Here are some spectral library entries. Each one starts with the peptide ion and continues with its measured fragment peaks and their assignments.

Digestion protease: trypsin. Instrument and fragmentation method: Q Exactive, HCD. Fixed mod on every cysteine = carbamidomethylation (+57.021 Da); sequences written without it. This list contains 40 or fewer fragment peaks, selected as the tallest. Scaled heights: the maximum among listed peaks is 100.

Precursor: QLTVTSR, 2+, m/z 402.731
62.590,5
63.184,17
63.188,13
63.191,10
63.193,3
70.066,5
72.081,31 <immonium V>
74.061,22 <immonium T>
83.061,3
84.045,8 <immonium Q-NH3>
84.081,3
86.097,24 <immonium L/I>
96.776,8
101.071,8 <a1>
129.065,5
129.102,2
136.075,5
173.128,20 <TV-CO internal>
175.118,17 <y1>
196.144,37
197.128,30
201.122,10 <TV internal>
214.154,28 <a2>
216.097,3
224.138,21 <b2-H2O>
225.121,5 <b2-NH3>
242.148,7 <b2>
262.150,14 <y2>
282.160,5 <y5 2+>
285.118,9
326.168,11 <b3-NH3>
363.197,81 <y3>
379.233,13
384.721,17
393.725,100 <precursor-H2O 2+>
462.266,32 <y4>
519.286,3
545.297,3 <y5-H2O>
563.312,80 <y5>
676.394,3 <y6>
Estimated confidence: almost certain, 99%

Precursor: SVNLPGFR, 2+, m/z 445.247
63.551,9
70.029,5
70.066,15 <immonium P>
72.081,19 <immonium V>
74.061,8
84.045,4
84.081,5
86.097,37 <immonium L/I>
87.056,27 <immonium N>
88.040,9
101.071,3
102.055,6
120.081,10 <immonium F>
129.102,5
136.075,4
159.112,100 <a2>
175.118,12 <y1>
185.055,4
185.164,4
187.107,36 <b2>
199.179,5
200.138,16
201.123,4
213.159,6
231.169,4
232.173,5
238.634,6 <y4 2+>
272.171,9
301.149,32 <b3>
359.027,14
359.203,7
379.205,4 <y3>
459.231,7 <y4-NH3>
476.259,73 <y4>
498.204,10
553.258,19
589.344,9 <y5>
610.769,5
686.360,6 <y6-NH3>
703.385,54 <y6>
Estimated confidence: almost certain, 99%

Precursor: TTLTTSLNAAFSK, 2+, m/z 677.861
96.774,26
120.081,47 <immonium F>
129.102,23 <y1-H2O>
130.086,38 <y1-NH3>
136.075,26
143.118,22
147.112,24 <y1>
157.097,17
175.106,47 <a2>
183.149,22
185.091,64 <b2-H2O>
187.143,20 <TL-CO internal>
197.127,16 <TL-H2O internal>
199.179,17
203.102,72 <b2>
211.144,17
215.138,32 <TL internal>
234.143,19 <y2>
288.202,20
298.175,76 <b3-H2O>
315.132,23
381.211,25 <y3>
435.247,21
452.249,17 <y4>
576.805,24
628.344,16
637.329,27 <y6>
646.832,18
742.343,32
750.413,32 <y7>
813.477,18
831.452,25
837.442,70 <y8>
844.413,20
868.488,22
869.488,63
908.486,22
938.490,84 <y9>
1039.537,100 <y10>
1152.617,53 <y11>
Estimated confidence: almost certain, 99%